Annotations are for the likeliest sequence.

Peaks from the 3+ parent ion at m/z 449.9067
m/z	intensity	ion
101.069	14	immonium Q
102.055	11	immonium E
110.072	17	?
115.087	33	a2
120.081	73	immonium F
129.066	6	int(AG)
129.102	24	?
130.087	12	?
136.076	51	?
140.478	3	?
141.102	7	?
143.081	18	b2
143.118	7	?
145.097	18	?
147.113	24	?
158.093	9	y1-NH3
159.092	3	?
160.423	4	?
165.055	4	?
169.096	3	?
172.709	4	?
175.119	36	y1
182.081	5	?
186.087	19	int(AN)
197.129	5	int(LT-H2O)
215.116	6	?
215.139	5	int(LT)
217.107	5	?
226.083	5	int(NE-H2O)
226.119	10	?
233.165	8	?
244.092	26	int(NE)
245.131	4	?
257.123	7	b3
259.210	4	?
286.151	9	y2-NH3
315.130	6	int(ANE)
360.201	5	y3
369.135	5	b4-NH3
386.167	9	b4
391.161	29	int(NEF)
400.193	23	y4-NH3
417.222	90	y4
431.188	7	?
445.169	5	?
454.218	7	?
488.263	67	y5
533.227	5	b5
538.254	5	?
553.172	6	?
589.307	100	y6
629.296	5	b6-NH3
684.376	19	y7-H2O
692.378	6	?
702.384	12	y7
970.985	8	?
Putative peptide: AANEFLLTAGGQR, 99%
Molecular formula: C58H94N18O19
Precursor error: +3.0 ppm
Intensity explained: 71%
Bonds covered: 10 of 12
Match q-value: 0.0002
Source protein: Selenide, water dikinase (selD, S5ZX76)
Location: 261-273
Stretches of unproven order: G11-Q12

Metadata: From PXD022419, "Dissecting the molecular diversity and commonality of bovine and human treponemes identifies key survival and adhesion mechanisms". Peptides were produced with trypsin as the protease. Mass spectrometer used: Q Exactive.